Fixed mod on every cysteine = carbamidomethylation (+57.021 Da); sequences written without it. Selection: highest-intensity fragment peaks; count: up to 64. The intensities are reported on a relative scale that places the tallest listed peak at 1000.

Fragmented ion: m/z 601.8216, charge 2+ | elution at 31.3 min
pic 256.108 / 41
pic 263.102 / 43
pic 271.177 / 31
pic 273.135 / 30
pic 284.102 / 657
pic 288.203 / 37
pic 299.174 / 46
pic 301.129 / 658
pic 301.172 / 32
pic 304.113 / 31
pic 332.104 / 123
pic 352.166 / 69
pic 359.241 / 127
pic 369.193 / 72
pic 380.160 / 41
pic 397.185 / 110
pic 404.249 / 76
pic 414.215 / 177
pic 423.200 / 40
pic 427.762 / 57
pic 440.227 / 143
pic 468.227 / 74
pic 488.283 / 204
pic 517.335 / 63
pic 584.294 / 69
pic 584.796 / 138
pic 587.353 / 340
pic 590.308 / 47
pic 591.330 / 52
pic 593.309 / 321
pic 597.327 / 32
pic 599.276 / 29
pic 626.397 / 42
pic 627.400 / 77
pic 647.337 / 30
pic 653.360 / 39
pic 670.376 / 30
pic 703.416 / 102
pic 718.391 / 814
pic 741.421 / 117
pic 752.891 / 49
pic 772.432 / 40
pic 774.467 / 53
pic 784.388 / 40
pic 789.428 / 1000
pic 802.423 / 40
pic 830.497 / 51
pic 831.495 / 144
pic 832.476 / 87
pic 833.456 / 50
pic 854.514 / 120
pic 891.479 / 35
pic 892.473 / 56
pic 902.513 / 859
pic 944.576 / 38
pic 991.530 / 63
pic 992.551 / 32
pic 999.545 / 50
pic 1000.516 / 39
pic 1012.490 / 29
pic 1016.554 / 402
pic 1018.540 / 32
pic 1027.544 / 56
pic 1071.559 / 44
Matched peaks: 271.177 [y(2)-NH3]; 273.135 [a(2)]; 284.102 [b(2)-NH3]; 288.203 [y(2)]; 299.174 [int NLA]; 301.129 [b(2)]; 359.241 [y(3)]; 397.185 [b(3)-NH3]; 414.215 [b(3)]; 468.227 [b(4)-NH3]; 488.283 [y(4)]; 587.353 [y(5)]; 593.309 [prec-NH3++]; 718.391 [y(6)]; 789.428 [y(7)]; 902.513 [y(8)]; 1016.554 [y(9)]
First choice: WNLAMVEAIR [very strong]
Mods: none; Formula: C54H87N15O14S; Backbone bonds with an ion: 8 of 9; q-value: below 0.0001

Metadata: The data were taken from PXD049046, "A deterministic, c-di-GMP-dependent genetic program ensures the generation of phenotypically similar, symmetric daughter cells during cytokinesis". Material from Myxococcus xanthus was analysed. Cells with biotin 100 µM and cephalexin 35 µg/ml for 4 h; RIPA lysis, streptavidin bead enrichment, on-bead trypsin digest, C18 desalting; nanoLC C18 40 min gradient, Orbitrap Exploris 480, data-dependent acquisition. Conditions of this sample: material: cells; treatment: biotin 100 µM and cephalexin 35 µg/ml; time: 4 h; medium: 1% CTT liquid medium; extract: streptavidin enrichment of biotinylated proteins, on-bead tryptic digest. The sample was digested using trypsin. The instrument was Orbitrap Exploris 480, and the fragmentation method was HCD.